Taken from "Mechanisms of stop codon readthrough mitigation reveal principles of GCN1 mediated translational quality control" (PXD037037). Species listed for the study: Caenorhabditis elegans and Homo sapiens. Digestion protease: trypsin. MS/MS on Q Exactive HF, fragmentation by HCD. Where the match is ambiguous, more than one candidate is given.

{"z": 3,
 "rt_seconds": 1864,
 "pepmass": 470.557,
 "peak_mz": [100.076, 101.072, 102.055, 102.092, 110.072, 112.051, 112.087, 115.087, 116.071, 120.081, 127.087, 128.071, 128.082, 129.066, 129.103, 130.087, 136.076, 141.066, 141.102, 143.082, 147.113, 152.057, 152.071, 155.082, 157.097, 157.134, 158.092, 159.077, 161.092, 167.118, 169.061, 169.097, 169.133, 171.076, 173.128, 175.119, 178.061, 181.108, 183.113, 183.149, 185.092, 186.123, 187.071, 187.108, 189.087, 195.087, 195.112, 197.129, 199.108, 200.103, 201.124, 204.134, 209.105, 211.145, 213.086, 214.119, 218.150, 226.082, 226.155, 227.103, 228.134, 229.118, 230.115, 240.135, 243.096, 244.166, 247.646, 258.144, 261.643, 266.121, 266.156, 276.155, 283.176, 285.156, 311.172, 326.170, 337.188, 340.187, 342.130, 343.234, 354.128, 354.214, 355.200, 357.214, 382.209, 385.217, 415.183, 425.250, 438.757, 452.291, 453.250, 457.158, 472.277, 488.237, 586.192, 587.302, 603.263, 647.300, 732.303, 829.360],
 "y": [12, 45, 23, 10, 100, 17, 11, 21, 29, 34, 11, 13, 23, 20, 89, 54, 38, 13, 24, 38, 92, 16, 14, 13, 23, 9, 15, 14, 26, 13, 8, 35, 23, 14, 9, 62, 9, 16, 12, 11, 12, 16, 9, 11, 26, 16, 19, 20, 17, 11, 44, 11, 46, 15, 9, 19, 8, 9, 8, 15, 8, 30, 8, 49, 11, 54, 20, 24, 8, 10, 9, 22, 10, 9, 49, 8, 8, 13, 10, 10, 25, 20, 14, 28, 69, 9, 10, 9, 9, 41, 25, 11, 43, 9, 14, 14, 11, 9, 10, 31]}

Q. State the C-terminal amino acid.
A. Residue: lysine (K).

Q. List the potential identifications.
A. PAAAAAQPEDDEPK
Confidence: very strong, 99%

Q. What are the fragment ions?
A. 147.113 (y1); 129.103 (y1-H2O); 382.209 (b5); 130.087 (y1-NH3); 244.166 (y2); 240.135 (b3); 311.172 (b4); 101.072 (imm Q); 169.097 (b2); 829.360 (y7); 453.250 (b6); 141.102 (a2); 102.055 (imm E); 354.214 (a5); 214.119 (internal AAA); 355.200 (y3-H2O); 187.108 (y3++); 457.158 (internal PEDD); 603.263 (y5); 415.183 (y7++); 342.130 (internal PED); 283.176 (a4); 732.303 (y6); 425.250 (a6); 488.237 (y4); 285.156 (internal AAAA); 226.155 (y2-H2O)

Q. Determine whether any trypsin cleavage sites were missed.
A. It has none.

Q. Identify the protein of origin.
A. Probable elongation factor 1-gamma (eef-1G, P54412, Caenorhabditis elegans), residues 222 to 235.